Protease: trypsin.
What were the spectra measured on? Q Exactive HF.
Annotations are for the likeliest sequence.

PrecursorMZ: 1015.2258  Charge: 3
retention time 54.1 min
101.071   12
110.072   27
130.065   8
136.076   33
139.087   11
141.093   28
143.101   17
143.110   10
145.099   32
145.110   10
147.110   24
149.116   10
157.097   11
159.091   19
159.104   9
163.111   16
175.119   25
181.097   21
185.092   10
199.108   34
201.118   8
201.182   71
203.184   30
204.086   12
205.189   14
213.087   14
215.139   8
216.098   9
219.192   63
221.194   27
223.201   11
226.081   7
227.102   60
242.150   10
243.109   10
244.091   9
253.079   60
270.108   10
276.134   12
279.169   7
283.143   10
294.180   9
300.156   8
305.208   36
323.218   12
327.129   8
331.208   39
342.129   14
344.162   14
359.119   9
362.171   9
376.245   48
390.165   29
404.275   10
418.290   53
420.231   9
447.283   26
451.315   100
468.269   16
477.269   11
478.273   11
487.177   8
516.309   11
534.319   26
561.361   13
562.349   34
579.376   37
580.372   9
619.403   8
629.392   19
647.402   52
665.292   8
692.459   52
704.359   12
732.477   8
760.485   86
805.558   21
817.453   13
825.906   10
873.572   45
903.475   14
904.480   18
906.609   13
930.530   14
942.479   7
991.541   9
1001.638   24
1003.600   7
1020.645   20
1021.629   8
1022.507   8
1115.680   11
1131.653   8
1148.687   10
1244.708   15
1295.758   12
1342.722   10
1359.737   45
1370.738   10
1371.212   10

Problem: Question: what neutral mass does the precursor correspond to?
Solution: 3042.656 Da. Working: subtract the proton mass 1.00728 from the m/z, then multiply by 3.

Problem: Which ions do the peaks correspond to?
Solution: y1 +K(itraq8) 451.32 | y2 +Q 579.38 | y3 +L 692.46 | y4 +L 805.56 | y5 +T 906.61 | y6 +N 1020.65 | y7 +Q 1148.69 | y8 +F 1295.76 | b1 +(itraq8)-A 376.25 | b2 +A 447.28 | b3 +S 534.32 | b4 +L 647.40 | b5 +L 760.49 | b6 +L 873.57 | b7 +Q 1001.64 | b8 +N 1115.68 | b9 +E 1244.71 | b10 +D 1359.74 | y2-H2O 561.36 | y2-NH3 562.35 | y6-NH3 1003.60 | y7-NH3 1131.65 | b3-H2O 516.31 | b4-H2O 629.39 | b10-NH3 1342.72 | a4 619.40 | EDP internal 342.13 | NED internal 359.12 | PEY internal 390.17 | QNED internal 487.18 | PEYFQ internal 665.29 | imm(Q) 101.07 | imm(Y) 136.08

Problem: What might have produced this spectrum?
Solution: (itraq8)-AASLLLQNEDPEYFQNTLLQK(itraq8)
Chance of being right: 0.99

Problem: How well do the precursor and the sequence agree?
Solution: The m/z calculates to 1015.2235, so the error is +2.2 ppm.

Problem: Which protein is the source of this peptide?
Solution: CHK kinase-like domain-containing protein (C7M84_008850, A0A3R7PP40), residues 170 to 190.

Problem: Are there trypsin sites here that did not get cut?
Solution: Missed sites: 0.